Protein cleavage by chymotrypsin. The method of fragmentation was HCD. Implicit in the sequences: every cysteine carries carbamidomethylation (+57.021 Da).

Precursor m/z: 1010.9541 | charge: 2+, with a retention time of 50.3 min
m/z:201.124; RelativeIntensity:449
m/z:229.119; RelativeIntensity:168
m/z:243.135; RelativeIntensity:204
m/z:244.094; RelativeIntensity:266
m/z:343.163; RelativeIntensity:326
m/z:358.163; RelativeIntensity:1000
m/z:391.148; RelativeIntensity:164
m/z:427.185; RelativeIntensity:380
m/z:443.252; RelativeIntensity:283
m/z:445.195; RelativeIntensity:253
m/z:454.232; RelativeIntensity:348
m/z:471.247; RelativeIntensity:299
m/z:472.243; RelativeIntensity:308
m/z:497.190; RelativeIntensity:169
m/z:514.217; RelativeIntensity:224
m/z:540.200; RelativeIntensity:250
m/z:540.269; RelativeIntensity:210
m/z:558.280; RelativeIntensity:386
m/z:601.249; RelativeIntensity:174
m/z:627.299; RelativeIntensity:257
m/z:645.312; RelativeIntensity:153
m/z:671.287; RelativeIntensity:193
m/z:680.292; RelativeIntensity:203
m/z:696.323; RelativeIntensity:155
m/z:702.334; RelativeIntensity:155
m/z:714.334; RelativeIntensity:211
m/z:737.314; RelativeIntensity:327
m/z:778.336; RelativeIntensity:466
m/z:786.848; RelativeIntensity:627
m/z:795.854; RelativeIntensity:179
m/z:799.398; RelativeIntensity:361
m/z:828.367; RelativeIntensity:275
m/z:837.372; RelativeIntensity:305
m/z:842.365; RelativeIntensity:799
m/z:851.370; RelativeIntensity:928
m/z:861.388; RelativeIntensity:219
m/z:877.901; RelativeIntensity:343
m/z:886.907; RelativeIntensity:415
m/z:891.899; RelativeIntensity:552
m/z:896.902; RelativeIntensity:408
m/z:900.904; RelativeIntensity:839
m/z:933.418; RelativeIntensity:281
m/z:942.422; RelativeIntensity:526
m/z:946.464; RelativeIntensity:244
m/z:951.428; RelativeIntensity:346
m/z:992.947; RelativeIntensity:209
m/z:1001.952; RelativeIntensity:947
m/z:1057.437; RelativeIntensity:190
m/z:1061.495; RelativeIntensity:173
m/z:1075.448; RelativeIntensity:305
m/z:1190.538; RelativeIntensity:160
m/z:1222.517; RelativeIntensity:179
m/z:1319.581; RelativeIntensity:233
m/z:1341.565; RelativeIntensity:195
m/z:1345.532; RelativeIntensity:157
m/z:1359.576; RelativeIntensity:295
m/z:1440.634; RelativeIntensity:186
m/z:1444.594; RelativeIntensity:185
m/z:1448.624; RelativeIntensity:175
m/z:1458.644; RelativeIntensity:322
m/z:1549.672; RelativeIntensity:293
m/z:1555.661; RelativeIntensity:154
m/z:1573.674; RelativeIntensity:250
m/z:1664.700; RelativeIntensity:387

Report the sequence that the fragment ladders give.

The precursor has m/z 1010.9541 and charge 2+, which gives a neutral mass of 2019.894 Da.

From a start of water plus a proton (19.018), the y ions read from the C-terminal end:
y ion 799.398: +780.380 = a gap that this step does not resolve
y ion 946.464: +147.066 = F
y ion 1061.495: +115.031 = D
y ion 1190.538: +129.043 = E
y ion 1319.581: +129.043 = E
y ion 1448.624: +129.043 = E
y ion 1549.672: +101.048 = T
y ion 1664.700: +115.028 = D
Remaining mass between the last y ion and MH+: 356.20 = a gap that this step does not resolve

b series (read from the N-terminus; start 1.007, a proton):
b2 229.119: +228.112 = tentatively D + L/I, or E + V, or M + P, order unknown
b4 472.243: +243.124 = tentatively D + K, or R + S, order unknown
b6 702.334: +230.091 = tentatively E + T, or M + V, order unknown
b ion 1075.448: +373.114 = a gap that this step does not resolve
b ion 1222.517: +147.069 = F
b ion 1359.576: +137.059 = H
b ion 1458.644: +99.068 = V
b ion 1573.674: +115.030 = D
Subtracting water and the last b ion from MH+: 429.22 = a gap that this step does not resolve

From b 229.119, y 1664.700 and the neutral mass: 128.09 = K

These steps get as far as <gap 228.112>KDTEEEDFHVD<gap 429.22>, leaving the gaps open.

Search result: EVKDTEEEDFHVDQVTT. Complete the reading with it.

The gap of 228.112 is EV, calculated 228.111.
The gap of 429.22 is QVTT, calculated 429.222.
Peptide mass: 2019.891 Da (calculated).

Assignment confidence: near certain, 99%
Assigned peaks:
a2: 201.12
b2: 229.12
internal-DQ: 244.09
internal-VDQ: 343.16
b4-18: 454.23
b4: 472.24
y6-17: 645.31
b11-18^2: 671.29
b11^2: 680.29
b6: 702.33
b13-18^2: 778.34
y7: 799.40
b14-18^2: 842.37
b14^2: 851.37
b15-18^2: 891.90
y15^2: 896.90
b15^2: 900.90
y8: 946.46
b16^2: 951.43
prec-18^2: 1001.95
b9-18: 1057.44
y9: 1061.50
b9: 1075.45
y10: 1190.54
b10: 1222.52
y11: 1319.58
b11-18: 1341.57
b11: 1359.58
b12-18: 1440.63
y12: 1448.62
b12: 1458.64
y13: 1549.67
b13-18: 1555.66
b13: 1573.67
y14: 1664.70